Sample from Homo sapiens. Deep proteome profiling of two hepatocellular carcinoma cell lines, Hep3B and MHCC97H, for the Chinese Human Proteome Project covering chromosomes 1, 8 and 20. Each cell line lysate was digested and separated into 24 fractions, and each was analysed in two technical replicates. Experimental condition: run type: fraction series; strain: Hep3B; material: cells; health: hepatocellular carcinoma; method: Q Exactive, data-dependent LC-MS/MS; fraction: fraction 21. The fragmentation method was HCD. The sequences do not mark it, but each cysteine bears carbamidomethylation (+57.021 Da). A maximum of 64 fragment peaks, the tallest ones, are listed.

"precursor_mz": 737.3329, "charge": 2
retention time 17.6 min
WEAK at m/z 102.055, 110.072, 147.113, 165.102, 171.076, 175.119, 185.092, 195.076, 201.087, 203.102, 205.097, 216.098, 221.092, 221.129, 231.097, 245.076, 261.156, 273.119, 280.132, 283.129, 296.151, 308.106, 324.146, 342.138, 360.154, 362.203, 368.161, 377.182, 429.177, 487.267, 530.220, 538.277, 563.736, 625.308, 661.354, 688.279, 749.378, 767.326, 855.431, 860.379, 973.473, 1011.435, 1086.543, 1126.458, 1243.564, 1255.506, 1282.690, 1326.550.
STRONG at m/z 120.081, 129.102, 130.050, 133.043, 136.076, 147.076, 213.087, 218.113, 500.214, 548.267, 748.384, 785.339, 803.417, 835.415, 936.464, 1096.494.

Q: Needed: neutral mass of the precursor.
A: First m/z − 1.00728, then × 2: 1472.651 Da.

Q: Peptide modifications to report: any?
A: No reportable modification.

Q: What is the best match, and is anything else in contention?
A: ETFCTSSLGETNK
Assignment confidence: 99%

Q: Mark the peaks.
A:
* 102.06 = a1
* 120.08 = immonium F
* 129.10 = y1-H2O
* 133.04 = immonium C(cam)
* 147.11 = y1
* 203.10 = a2
* 213.09 = b2-H2O
* 231.10 = b2
* 261.16 = y2
* 360.15 = b3-H2O
* 362.20 = y3
* 548.27 = y5
* 661.35 = y6
* 748.38 = y7
* 835.42 = y8
* 936.46 = y9
* 1096.49 = y10
* 1243.56 = y11